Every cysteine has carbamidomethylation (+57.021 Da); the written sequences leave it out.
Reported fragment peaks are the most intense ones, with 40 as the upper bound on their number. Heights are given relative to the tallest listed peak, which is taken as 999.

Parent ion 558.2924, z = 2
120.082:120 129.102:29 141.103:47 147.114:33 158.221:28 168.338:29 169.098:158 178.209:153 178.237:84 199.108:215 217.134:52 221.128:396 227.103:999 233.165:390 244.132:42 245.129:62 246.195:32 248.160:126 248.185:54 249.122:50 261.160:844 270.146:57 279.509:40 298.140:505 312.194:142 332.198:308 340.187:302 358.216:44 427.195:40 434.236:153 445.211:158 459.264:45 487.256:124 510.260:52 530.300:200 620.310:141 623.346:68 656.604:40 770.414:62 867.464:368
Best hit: TFPFLFDTK
Confidence: confident, 99%
Calculated monoisotopic mass: 1114.5699 Da
Error: +0.3 ppm
Explained intensity: 24%
Bonds covered: 6 of 8
From protein: Pre-piRNA 3'-exonuclease trimmer-like isoform X1 (LOC113491723, A0A7E5V8N3)
Species: Trichoplusia ni
Neutral mass: 1114.570 Da
Ions assigned:
120.08 F immonium
129.10 y1-H2O
147.11 y1
221.13 a2
248.16 y2
249.12 b2
358.22 internal PFL
434.24 y7^2
510.26 y4
620.31 internal PFLFD
623.35 y5
770.41 y6
867.46 y7

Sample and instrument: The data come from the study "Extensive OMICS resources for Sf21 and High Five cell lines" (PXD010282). The study covers Spodoptera frugiperda and Trichoplusia ni. The sample: strain: High Five; material: cells; extract: tryptic peptides, high pH reversed-phase prefractionated; method: MaxQuant Andromeda peak list, HCD FTMS. Cleavage enzyme: trypsin. Fragment peaks have been charge-reduced to 1+ wherever their charge could be determined.